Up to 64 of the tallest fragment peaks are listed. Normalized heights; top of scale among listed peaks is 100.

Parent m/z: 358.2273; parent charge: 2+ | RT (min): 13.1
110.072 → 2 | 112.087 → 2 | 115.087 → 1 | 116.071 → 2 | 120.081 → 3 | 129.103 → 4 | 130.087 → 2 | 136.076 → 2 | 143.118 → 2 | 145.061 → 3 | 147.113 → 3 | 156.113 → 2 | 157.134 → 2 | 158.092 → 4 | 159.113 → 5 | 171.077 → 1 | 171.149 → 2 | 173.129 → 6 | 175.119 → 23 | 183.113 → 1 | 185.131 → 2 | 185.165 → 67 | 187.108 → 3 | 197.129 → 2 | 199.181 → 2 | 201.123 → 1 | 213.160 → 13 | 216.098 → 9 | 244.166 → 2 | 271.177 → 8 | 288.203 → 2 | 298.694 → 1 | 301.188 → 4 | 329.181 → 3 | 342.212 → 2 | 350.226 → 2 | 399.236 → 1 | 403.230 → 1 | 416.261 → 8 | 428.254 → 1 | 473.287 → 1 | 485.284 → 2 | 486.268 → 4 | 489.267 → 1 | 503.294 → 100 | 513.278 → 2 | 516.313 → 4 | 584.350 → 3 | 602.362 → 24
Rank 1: IVSGAIR
How sure: firm
Other possibilities: none in contention
PTMs: none
Chemical formula: C31H58N10O9
Theoretical neutral mass: 714.4388 Da
Error: +1.7 ppm
Explained intensity: 83%
Backbone bonds with an ion: 5 of 6
Neutral mass: 714.440 Da
Residues the ladder does not order: G4-A5
Matched peaks:
110.072 → 2 [unknown] | 112.087 → 2 [imm R-NH3] | 115.087 → 1 [unknown] | 116.071 → 2 [unknown] | 120.081 → 3 [unknown] | 129.103 → 4 [unknown] | 130.087 → 2 [unknown] | 136.076 → 2 [unknown] | 143.118 → 2 [unknown] | 145.061 → 3 [int SG] | 147.113 → 3 [unknown] | 156.113 → 2 [unknown] | 157.134 → 2 [unknown] | 158.092 → 4 [y1-NH3] | 159.113 → 5 [int VS-CO] | 171.077 → 1 [unknown] | 171.149 → 2 [unknown] | 173.129 → 6 [unknown] | 175.119 → 23 [y1] | 183.113 → 1 [unknown] | 185.131 → 2 [unknown] | 185.165 → 67 [a2] | 187.108 → 3 [int VS] | 197.129 → 2 [unknown] | 199.181 → 2 [unknown] | 201.123 → 1 [unknown] | 213.160 → 13 [b2] | 216.098 → 9 [int SGA] | 244.166 → 2 [unknown] | 271.177 → 8 [y2-NH3] | 288.203 → 2 [y2] | 298.694 → 1 [unknown] | 301.188 → 4 [unknown] | 329.181 → 3 [int SGAI] | 342.212 → 2 [y3-NH3] | 350.226 → 2 [unknown] | 399.236 → 1 [y4-NH3] | 403.230 → 1 [unknown] | 416.261 → 8 [y4] | 428.254 → 1 [b5] | 473.287 → 1 [unknown] | 485.284 → 2 [y5-H2O] | 486.268 → 4 [y5-NH3] | 489.267 → 1 [unknown] | 503.294 → 100 [y5] | 513.278 → 2 [unknown] | 516.313 → 4 [unknown] | 584.350 → 3 [y6-H2O] | 602.362 → 24 [y6]

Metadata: Proteins were cut into peptides with trypsin. Spectra were recorded on Q Exactive HF using HCD fragmentation.